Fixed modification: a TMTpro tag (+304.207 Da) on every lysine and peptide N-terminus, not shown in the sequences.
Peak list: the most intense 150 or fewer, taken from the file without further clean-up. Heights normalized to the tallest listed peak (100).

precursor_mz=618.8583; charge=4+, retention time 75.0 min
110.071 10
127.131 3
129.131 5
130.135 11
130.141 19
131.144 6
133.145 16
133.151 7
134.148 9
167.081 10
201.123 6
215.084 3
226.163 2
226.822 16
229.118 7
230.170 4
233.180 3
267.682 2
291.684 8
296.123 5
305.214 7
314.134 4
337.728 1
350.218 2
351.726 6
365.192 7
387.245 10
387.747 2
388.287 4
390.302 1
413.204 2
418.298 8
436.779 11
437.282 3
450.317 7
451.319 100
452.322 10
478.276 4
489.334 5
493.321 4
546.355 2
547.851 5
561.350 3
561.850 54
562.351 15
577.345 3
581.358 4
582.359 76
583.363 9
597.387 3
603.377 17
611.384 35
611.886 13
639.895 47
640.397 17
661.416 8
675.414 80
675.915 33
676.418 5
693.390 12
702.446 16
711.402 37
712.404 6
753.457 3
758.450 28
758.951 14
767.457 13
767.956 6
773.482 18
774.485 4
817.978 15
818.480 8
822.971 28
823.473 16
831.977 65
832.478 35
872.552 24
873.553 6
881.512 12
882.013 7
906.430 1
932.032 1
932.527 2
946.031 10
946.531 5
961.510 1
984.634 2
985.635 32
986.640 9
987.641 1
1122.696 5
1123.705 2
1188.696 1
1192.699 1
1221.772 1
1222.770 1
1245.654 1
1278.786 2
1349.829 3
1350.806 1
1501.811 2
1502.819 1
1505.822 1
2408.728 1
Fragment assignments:
mz,ion
451.319,y1+ +K
226.163,y1++
582.359,y2+ +M
291.684,y2++
711.402,y3+ +E
418.298,b1+ +L
489.334,b2+ +A
546.355,b3+ +G
603.377,b4+ +G
702.446,b5+ +V
773.482,b6+ +A
872.552,b7+ +V
985.635,b8+ +I
1122.696,b9+ +H
561.850,b9++
1221.772,b10+ +V
611.384,b10++
1278.786,b11+ +G
639.895,b11++
1349.829,b12+ +A
675.414,b12++
767.457,b14++ +PS
831.977,b15++ +E
881.512,b16++ +V
946.031,b17++ +E
693.390,y3-H2O+
758.450,b14-H2O++
822.971,b15-H2O++
390.302,a1+
201.123,internal-EV-CO
229.118,internal-EV
296.123,internal-PSE-H2O
314.134,internal-PSE
350.218,internal-VIH
365.192,internal-HVGA
413.204,internal-PSEV
110.071,imm(H)
305.214,whole tag
127.131,reporter
129.131,reporter
130.135,reporter
130.141,reporter
131.144,reporter
133.145,reporter
133.151,reporter
134.148,reporter
452.322,y1+ isotope
562.351,b9++ isotope
583.363,y2+ isotope
611.886,b10++ isotope
640.397,b11++ isotope
675.915,b12++ isotope
676.418,b12++ 2nd isotope
712.404,y3+ isotope
758.951,b14-H2O++ isotope
767.956,b14++ isotope
774.485,b6+ isotope
823.473,b15-H2O++ isotope
832.478,b15++ isotope
873.553,b7+ isotope
882.013,b16++ isotope
946.531,b17++ isotope
986.640,b8+ isotope
987.641,b8+ 2nd isotope
1123.705,b9+ isotope
1222.770,b10+ isotope
Call: LAGGVAVIHVGAPSEVEMK
Estimated confidence: 0.99
PTMs: only the fixed ones
Elemental formula: C98[13C]14H188N24[15N]4O31S
Theoretical neutral mass: 2471.4067 Da
Mass error: -1.1 ppm
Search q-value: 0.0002

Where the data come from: Sample origin: Bdellovibrio bacteriovorus HD100. Conditions of this sample: strain: HD100 and K-12 MG1655; material: cell pellet; genotype: wild type; medium: Ca/HEPES buffer. Peptides were produced with trypsin as the protease. Instrument: Orbitrap Fusion Lumos.